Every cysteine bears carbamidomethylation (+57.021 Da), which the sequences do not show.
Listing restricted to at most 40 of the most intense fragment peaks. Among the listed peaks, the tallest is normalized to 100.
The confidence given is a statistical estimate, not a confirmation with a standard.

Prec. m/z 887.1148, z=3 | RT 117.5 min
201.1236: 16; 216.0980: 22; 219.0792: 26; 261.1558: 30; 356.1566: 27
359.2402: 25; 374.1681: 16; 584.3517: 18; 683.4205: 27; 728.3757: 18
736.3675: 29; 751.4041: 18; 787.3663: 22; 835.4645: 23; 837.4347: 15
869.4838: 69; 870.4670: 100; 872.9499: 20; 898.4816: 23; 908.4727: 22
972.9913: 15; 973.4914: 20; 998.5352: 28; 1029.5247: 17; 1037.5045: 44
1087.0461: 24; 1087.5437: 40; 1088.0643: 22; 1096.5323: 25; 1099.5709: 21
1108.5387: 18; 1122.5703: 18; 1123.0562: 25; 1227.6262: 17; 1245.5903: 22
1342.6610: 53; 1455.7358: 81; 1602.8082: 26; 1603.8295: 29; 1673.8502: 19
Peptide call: ISNTAVEEAAAFIDQTYGKEFLGGK (high)
Elemental formula: C119H183N29O40; Error: +1.8 ppm; Intensity explained: 52%; Backbone bonds with an ion: 16 of 24; Protein match: DNA topoisomerase 1 (topA, A0ABM5LW71); Position in protein: 306-330; Measured neutral mass: 2658.323 Da
Matched peaks: b2 = 201.12 | internal NT = 216.10 | y3 = 261.16 | internal SNTA = 374.17 | y13++ = 728.38 | y8 = 835.46 | y15++ = 837.43 | y16++ = 872.95 | y17++ = 908.47 | y18++ = 972.99 | y18++ iso1 = 973.49 | y9 = 998.54 | y19++ = 1037.50 | y20++ = 1087.05 | y20++ iso1 = 1087.54 | y10 = 1099.57 | y21++ = 1122.57 | y11 = 1227.63 | y12 = 1342.66 | y13 = 1455.74 | y14 = 1602.81 | y15 = 1673.85

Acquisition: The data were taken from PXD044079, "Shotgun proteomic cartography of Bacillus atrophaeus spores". Biological source: Bacillus atrophaeus ATCC 9372. Recorded for this sample: strain: ATCC 9372; material: spores; extract: SDS-PAGE single band, trypsin digest. The enzyme used for digestion was trypsin. What were the spectra measured on? Q Exactive HF.